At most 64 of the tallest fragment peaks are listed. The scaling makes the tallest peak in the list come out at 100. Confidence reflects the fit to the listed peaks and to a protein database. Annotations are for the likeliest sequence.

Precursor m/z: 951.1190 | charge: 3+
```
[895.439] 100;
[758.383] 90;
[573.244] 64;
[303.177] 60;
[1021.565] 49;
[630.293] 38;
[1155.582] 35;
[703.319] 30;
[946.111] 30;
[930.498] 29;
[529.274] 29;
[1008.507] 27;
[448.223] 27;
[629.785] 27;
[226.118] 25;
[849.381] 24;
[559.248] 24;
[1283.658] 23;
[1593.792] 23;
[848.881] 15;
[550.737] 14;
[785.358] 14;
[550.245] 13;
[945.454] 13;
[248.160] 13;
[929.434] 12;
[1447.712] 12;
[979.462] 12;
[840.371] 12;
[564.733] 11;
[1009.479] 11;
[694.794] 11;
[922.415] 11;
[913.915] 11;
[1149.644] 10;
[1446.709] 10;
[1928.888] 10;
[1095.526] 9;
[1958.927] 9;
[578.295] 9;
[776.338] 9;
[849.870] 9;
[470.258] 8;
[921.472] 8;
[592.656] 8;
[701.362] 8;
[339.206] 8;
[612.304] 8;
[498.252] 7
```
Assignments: 303.18 [y2], 448.22 [y8 2+], 529.27 [y4], 564.73 [b9-NH3 2+], 573.24 [b9 2+], 578.30 [y10 2+], 612.30 [y5-H2O], 629.79 [b10 2+], 701.36 [y6], 703.32 [b11 2+], 758.38 [y7], 776.34 [b12-NH3 2+], 840.37 [b13-NH3 2+], 848.88 [b13 2+], 849.38 [b13 2+ isotope], 895.44 [y8], 913.92 [b14-NH3 2+], 922.42 [b14 2+], 945.45 [parent-NH3 3+], 1155.58 [y10], 1283.66 [y11], 1446.71 [y12], 1447.71 [y12 isotope], 1593.79 [y13]
Likeliest peptide: QAESERC[Carbamidomethyl]FHIFYQFLHGATPEQR
ID confidence: 0.99
Molecular formula: C127H183N37O37S | Monoisotopic mass: 2850.3296 Da | Precursor error: +1.9 ppm | Intensity explained: 62% | Cleavages seen: 11 of 22 | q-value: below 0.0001 | Protein: Myosin motor domain-containing protein (DPMN_026642, A0A9D4RDQ0)

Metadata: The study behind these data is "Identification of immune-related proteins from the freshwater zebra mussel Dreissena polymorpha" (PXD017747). The sample was obtained from Dreissena polymorpha. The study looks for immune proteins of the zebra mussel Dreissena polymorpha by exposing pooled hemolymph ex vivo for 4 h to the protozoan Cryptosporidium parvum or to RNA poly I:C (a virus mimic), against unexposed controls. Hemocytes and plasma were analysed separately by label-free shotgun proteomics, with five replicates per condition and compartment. Digestion: trypsin. Spectrometer: Q Exactive HF.